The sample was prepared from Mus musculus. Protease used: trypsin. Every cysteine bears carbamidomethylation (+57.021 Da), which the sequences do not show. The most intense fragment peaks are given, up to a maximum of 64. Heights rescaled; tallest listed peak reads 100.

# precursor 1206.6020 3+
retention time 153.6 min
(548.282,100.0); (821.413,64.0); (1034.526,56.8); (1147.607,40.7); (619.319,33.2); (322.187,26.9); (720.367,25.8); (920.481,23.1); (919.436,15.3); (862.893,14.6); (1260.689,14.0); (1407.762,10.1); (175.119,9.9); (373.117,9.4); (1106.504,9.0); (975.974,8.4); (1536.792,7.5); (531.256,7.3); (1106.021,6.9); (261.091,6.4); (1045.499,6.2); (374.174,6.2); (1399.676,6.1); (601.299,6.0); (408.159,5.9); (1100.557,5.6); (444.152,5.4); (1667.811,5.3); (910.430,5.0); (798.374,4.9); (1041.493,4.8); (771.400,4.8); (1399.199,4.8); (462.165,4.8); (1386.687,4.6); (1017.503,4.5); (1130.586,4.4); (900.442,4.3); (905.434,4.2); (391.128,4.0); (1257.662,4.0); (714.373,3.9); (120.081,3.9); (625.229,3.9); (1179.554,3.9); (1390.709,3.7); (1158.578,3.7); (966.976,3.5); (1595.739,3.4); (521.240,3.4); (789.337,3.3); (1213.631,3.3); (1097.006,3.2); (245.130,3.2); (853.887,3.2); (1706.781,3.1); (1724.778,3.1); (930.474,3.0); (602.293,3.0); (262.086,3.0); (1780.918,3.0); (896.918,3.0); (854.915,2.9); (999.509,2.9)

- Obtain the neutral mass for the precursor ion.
  3616.784 Da [(m/z − 1.00728) × 3].

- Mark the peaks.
  y1 +R 175.119, y2 +F 322.187, y4 +PE 548.282, y5 +A 619.319, y6 +T 720.367, y7 +T 821.413, y8 +V 920.481, y9 +N 1034.526, y10 +L 1147.607, y11 +L 1260.689, y12 +F 1407.762, y13 +E 1536.792, y15 +LM 1780.918, b3 +ENM[Oxidation] 391.128, b4 +A 462.165, b5 +Y 625.229, b14 1595.739, b14++ 798.374, b15 +E 1724.778, b15++ 862.893, b16++ +I 919.436, b17++ +L 975.974, b18++ +M 1041.493, b19++ +E 1106.021, b20++ +F 1179.554, b24++ 1399.199, y4-NH3 531.256, y5-NH3 602.293, y9-NH3 1017.503, y10-NH3 1130.586, b3-H2O 373.117, b4-H2O 444.152, b15-H2O 1706.781, b15-H2O++ 853.887, b16-H2O++ 910.430, b17-H2O++ 966.976, b19-H2O++ 1097.006, LM internal 245.130, ME internal 261.091, NM[Oxidation] internal 262.086, LME internal 374.174, MEF internal 408.159, LMEF internal 521.240, imm. F 120.081

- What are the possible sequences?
  ENM[Oxidation]AYTVEGIRSDIEILMEFLLNVTTAPEFR - 0.99

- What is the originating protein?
  Cytochrome b-c1 complex subunit 2, mitochondrial (Uqcrc2, Q9DB77), residues 117 to 147.